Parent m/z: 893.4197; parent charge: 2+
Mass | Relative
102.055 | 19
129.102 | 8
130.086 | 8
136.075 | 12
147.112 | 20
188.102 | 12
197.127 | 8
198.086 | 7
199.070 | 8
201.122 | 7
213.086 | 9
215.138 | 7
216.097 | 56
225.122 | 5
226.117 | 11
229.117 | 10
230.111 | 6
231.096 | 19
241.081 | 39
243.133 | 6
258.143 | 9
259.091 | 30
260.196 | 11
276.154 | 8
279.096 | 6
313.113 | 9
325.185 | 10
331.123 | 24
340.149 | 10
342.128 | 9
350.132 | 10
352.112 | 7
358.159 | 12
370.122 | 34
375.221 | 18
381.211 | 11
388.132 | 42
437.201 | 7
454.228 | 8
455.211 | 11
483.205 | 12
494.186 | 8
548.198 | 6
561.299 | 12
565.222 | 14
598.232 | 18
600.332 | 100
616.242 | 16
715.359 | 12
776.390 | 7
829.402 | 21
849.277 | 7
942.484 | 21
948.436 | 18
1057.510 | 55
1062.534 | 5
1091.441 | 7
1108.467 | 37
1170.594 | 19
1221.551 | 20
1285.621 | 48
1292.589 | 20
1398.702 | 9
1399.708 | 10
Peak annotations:
ion	m/z
y1 +K	147.112
y2 +E	276.154
y3 +V	375.221
y5 +PQ	600.332
y6 +D	715.359
y7 +N	829.402
y8 +L	942.484
y9 +D	1057.510
y10 +I	1170.594
y11 +D	1285.621
y12 +I	1398.702
b2 +EE	259.091
b3 +E	388.132
b5 +ID	616.242
y1-18	129.102
y1-17	130.086
y2-18	258.143
b2-18	241.081
b3-18	370.122
b4-18	483.205
b5-18	598.232
a1	102.055
a2	231.096
internal ID-28	201.122
internal DP	213.086
internal EI-28	215.138
internal EI-18	225.122
internal PQ	226.117
internal ID	229.117
internal EI	243.133
internal PQV	325.185
internal EID-18	340.149
internal EID	358.159
internal PQVE	454.228
y12+i	1399.708
Best candidate: EEEIDIDLNDPQVEK
Reliability: almost certain
Other contenders: none in contention
Elemental formula: C75H120N18O32
Monoisotopic mass: 1784.8316 Da
Bonds covered: 12 of 14
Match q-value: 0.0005
From protein: Claspin-like (LOC116292010, A0A6P8HR02)
Order not fixed by the main ion series: P11-Q12

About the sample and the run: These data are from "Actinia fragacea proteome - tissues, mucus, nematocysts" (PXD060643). The sample originates from Actinia fragacea. Sample conditions: extract: SDT buffer protein extract, trypsin digest. Protease used: trypsin. Acquired on Q Exactive HF with HCD.